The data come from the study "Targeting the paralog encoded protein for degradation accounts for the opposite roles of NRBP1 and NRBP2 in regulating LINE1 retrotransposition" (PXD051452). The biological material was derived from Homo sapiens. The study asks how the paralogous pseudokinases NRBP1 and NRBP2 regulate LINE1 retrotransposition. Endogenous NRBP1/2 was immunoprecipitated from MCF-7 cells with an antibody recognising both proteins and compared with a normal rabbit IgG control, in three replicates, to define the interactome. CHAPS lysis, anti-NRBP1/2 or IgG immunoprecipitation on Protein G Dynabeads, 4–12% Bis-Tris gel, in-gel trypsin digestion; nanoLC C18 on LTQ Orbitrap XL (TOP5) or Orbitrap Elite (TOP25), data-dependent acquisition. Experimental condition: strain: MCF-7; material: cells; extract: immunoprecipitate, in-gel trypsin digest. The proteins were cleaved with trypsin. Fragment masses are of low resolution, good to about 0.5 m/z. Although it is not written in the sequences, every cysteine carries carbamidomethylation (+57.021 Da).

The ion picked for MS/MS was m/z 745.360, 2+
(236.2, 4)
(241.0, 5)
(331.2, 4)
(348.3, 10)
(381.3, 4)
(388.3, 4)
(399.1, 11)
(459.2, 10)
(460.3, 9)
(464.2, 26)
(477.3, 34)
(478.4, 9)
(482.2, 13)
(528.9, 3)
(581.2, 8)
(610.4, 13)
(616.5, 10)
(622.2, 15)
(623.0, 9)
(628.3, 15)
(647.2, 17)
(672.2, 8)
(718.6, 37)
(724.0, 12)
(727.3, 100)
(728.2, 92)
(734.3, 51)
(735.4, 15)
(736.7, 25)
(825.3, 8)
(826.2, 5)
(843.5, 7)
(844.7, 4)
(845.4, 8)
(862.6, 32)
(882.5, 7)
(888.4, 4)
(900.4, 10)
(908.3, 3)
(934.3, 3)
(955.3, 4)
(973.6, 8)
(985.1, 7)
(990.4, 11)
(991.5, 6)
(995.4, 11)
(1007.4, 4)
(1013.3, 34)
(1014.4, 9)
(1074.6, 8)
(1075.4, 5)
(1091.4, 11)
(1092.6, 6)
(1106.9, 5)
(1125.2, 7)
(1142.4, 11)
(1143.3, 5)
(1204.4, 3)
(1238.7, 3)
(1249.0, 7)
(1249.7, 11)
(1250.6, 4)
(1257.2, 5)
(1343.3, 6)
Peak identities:
m/z 348.3: y3
m/z 477.3: y4
m/z 647.2: y6
m/z 734.3: y7
m/z 862.6: y8
m/z 990.4: y9
m/z 1091.4: y10
m/z 1249.7: y12
m/z 241.0: b2
m/z 399.1: b4
m/z 628.3: b6
m/z 843.5: b8
m/z 900.4: b9
m/z 1013.3: b10
m/z 1142.4: b11
m/z 331.2: y3-NH3
m/z 459.2: y4-H2O
m/z 845.4: y8-NH3
m/z 1074.6: y10-NH3
m/z 616.5: y12-H2O 2+
m/z 381.3: b4-H2O
m/z 482.2: b5-H2O
m/z 610.4: b6-H2O
m/z 825.3: b8-H2O
m/z 882.5: b9-H2O
m/z 995.4: b10-H2O
m/z 1238.7: b12-H2O
m/z 478.4: y4 M+1
m/z 735.4: y7 M+1
m/z 826.2: b8-H2O M+1
m/z 991.5: y9 M+1
m/z 1014.4: b10 M+1
m/z 1075.4: y10-NH3 M+1
m/z 1092.6: y10 M+1
m/z 1143.3: b11 M+1
m/z 1250.6: y12 M+1
Best candidate: [Delta:H(2)C(2)]-VDGTTQQSGIENSK, high
Modifications: an acetaldehyde adduct on the N-terminus
Calculated mass: 1488.7056 Da
Matched intensity: 51%
Cleavages seen: 9 of 13
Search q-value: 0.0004
Order not shown by the fragments: V1-D2, G3-T4, N12-K14